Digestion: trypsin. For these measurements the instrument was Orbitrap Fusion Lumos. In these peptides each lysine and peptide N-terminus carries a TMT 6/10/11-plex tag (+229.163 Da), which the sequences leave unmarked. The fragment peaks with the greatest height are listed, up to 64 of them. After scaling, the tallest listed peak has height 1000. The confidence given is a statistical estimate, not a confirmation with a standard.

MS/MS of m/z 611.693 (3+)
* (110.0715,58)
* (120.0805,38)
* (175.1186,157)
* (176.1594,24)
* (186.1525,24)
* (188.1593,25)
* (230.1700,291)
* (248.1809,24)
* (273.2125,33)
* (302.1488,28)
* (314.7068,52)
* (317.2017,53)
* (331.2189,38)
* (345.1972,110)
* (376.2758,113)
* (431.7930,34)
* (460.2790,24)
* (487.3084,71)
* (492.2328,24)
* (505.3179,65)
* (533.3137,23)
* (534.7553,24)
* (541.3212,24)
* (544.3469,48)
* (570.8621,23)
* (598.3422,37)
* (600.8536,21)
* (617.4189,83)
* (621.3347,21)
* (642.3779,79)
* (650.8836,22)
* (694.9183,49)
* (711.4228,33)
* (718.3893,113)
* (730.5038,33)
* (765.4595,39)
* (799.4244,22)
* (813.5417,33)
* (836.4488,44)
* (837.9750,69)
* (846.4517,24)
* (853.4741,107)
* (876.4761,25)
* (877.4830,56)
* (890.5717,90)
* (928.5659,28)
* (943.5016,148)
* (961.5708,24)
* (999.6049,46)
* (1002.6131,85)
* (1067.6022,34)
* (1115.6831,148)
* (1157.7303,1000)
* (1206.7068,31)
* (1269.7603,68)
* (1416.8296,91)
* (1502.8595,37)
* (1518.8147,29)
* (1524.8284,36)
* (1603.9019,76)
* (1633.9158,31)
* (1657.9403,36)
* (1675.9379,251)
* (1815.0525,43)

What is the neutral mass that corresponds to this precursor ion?
Computed: 1832.057 Da. Method: (m/z − 1.00728) × 3.

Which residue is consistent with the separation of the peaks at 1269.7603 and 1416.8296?
Gap 147.0693: phenylalanine (F), residue mass 147.0684.

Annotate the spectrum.
175.1186 -> y1+ +R, 621.3347 -> y5+, 718.3893 -> y6+ +P, 846.4517 -> y7+ +Q, 943.5016 -> y8+ +P, 650.8836 -> y9++ +K, 1502.8595 -> y11+ +TT, 331.2189 -> b1+ +T, 533.3137 -> b3+ +TT, 890.5717 -> b4+ +K, 1115.6831 -> b6+ +PQ, 1269.7603 -> b8+ +PG, 1416.8296 -> b9+ +F, 765.4595 -> b10++ +L, 505.3179 -> a3+, 302.1488 -> PGF internal, 120.0805 -> imm. F, 230.1700 -> intact tag

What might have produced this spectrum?
TTTKPQPGFLER
Probability correct: 0.99